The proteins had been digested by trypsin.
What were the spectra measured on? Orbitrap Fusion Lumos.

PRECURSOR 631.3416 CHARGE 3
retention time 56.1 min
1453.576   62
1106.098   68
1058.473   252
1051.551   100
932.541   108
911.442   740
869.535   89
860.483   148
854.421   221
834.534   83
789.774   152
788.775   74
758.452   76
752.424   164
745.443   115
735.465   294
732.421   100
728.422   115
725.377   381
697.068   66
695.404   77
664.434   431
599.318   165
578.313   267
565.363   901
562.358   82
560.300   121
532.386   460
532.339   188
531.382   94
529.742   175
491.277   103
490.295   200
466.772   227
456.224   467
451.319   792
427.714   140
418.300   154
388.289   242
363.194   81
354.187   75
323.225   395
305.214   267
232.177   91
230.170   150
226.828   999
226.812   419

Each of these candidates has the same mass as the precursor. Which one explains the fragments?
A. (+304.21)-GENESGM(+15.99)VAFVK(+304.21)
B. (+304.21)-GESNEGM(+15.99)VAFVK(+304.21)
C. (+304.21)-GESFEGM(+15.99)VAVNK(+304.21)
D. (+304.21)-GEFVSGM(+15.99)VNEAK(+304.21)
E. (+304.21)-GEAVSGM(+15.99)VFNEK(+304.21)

Answer: C
Number of matched b and y ions: 2 for A, 3 for B, 11 for C, 3 for D and 3 for E.

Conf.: 99%
Explained peaks: y1 at 451.32, y2 at 565.36, y3 at 664.43, y4 at 735.47, y5 at 834.53, b2 at 491.28, b3 at 578.31, b4 at 725.38, b5 at 854.42, b6 at 911.44, b7 at 1058.47, b3-18 at 560.30, whole tag at 305.21